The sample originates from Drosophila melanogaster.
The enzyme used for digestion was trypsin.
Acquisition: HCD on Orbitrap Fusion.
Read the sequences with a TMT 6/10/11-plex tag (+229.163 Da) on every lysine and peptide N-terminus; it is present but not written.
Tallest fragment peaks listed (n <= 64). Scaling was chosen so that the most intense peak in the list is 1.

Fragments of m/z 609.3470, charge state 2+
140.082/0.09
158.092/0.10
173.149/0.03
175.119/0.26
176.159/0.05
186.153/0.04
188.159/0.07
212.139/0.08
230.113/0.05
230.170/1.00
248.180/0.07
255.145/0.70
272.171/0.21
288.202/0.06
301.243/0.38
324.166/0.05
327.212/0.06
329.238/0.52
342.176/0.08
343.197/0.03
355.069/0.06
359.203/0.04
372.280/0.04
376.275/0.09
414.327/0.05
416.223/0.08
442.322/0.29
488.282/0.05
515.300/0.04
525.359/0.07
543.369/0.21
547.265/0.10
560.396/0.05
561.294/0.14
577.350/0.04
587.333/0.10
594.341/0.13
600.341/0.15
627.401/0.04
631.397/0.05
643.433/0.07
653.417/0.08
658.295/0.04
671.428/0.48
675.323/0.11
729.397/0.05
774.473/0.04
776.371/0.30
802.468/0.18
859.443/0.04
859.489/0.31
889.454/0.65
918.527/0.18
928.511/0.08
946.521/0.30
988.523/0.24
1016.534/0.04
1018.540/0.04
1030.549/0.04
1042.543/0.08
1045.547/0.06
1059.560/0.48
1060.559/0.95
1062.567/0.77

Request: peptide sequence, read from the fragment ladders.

The neutral mass is 1216.679 Da for the 2+ precursor at m/z 609.3470.

y series | from C-terminus | start H2O + H+ (19.018):
y1 175.119: +156.101 = R
y2 272.171: +97.052 = P
y3 359.203: +87.032 = S
y4 416.223: +57.020 = G
y5 547.265: +131.042 = M
y6 675.323: +128.058 = Q
y7 776.371: +101.048 = T
y8 889.454: +113.083 = L/I
The gap from the last y ion to the whole peptide (MH+) is 328.23, which corresponds to V with the terminal +229.16

b ladder (N-terminus first), start = proton (1.007):
b1 329.238: +328.231 = V with the terminal +229.16
b2 442.322: +113.084 = L/I
b3 543.369: +101.047 = T
b4 671.428: +128.059 = Q
b5 802.468: +131.040 = M
b6 859.489: +57.021 = G
b7 946.521: +87.032 = S
Taking water and the last b ion from MH+ leaves 253.16 = possibly P + R

Calculated mass 1216.680 Da; matched peptide VLTQMGSPR. The mass differences alone cannot distinguish L from I.

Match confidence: confident
Fragment assignments: y1-NH3 = 158.092; y1 = 175.119; int(TQ) = 230.113; whole tag = 230.170; y2-NH3 = 255.145; y2 = 272.171; a1 = 301.243; b1 = 329.238; y3-NH3 = 342.176; int(LTQ) = 343.197; y3 = 359.203; a2 = 414.327; y4 = 416.223; b2 = 442.322; b3-H2O = 525.359; b3 = 543.369; y5 = 547.265; p-H2O²⁺ = 600.341; a4 = 643.433; b4-H2O = 653.417; y6-NH3 = 658.295; b4 = 671.428; y6 = 675.323; a5 = 774.473; y7 = 776.371; b5 = 802.468; b6 = 859.489; y8 = 889.454; a7 = 918.527; b7-H2O = 928.511; b7 = 946.521